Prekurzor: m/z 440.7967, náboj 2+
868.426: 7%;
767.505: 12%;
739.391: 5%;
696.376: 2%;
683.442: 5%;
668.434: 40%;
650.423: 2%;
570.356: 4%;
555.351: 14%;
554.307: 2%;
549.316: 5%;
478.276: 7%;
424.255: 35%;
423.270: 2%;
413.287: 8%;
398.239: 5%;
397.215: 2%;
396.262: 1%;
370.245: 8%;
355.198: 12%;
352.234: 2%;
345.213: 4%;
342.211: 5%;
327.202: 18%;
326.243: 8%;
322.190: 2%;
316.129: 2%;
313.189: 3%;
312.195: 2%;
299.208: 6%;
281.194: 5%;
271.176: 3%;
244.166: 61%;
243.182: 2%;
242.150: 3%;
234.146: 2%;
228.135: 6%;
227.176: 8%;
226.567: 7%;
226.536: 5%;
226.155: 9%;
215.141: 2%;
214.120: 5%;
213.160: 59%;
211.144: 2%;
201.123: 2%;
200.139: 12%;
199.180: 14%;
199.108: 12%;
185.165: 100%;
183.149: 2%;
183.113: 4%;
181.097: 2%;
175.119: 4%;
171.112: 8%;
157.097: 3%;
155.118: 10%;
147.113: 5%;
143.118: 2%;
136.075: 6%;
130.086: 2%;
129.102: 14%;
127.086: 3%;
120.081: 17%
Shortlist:
1) IVLIPTPK: 99%
Calculated monoisotopic mass: 879.5793 Da | Precursor error: -0.6 ppm | Explained intensity: 68% | Bonds covered: 6 of 7 | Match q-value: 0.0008 | Protein match: Polymerase/histidinol phosphatase N-terminal domain-containing protein (Ferpe_0423, H9UAM0)
Matched peaks:
| m/z | ion |
|---|---|
| 185.165 | a2 |
| 244.166 | y2 |
| 213.160 | b2 |
| 668.434 | y6 |
| 424.255 | y4-H2O |
| 327.202 | y3-H2O |
| 555.351 | y5 |
| 199.180 | int LI-CO |
| 129.102 | y1-H2O |
| 767.505 | y7 |
| 199.108 | int PT |
| 226.155 | y2-H2O |
| 171.112 | int PT-CO |
| 227.176 | int LI |
| 326.243 | b3 |
| 147.113 | y1 |
| 345.213 | y3 |
| 130.086 | y1-NH3 |
| 211.144 | int IP |
| 183.149 | int IP-CO |
| 650.423 | y6-H2O |
| 181.097 | int PT-H2O |

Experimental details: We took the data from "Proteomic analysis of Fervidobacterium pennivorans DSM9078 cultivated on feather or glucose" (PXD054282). The analysed material came from Fervidobacterium pennivorans DSM 9078. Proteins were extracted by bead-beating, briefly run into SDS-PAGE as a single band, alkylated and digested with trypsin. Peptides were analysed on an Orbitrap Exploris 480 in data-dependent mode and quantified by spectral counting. Sample details: strain: DSM 9078; genome: CP003260. The protease used was trypsin. MS used: Orbitrap Exploris 480.